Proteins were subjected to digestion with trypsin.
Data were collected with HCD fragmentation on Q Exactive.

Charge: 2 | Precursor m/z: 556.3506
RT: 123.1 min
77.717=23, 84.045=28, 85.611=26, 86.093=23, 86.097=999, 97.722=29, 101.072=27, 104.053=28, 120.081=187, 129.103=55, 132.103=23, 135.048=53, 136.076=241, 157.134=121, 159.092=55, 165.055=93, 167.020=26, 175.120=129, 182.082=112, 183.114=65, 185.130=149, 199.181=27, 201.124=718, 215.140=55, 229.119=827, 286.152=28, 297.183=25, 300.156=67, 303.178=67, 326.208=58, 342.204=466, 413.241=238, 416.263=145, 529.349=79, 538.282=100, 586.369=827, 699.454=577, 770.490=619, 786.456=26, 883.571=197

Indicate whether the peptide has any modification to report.
The answer is no.

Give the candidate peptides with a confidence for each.
DLLALGILQR, probability 99%

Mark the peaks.
mz,ion
84.045,Imm-Q-NH3
86.097,Imm-L/I
101.072,Imm-Q
157.134,internal LA-CO
175.120,y1
185.130,internal LA
201.124,a2
229.119,b2
286.152,y2-NH3
303.178,y2
342.204,b3
413.241,b4
416.263,y3
529.349,y4
586.369,y5
699.454,y6
770.490,y7
883.571,y8

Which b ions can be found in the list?
b2, b3 and b4.

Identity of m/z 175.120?
The peak at m/z 175.120 is y1: the last residue (R), charge 1+.

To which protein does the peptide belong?
Uncharacterized protein (NEMVEDRAFT_v1g243534, A7S8C3), residues 298 to 307.

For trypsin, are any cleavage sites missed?
Missed sites: 0.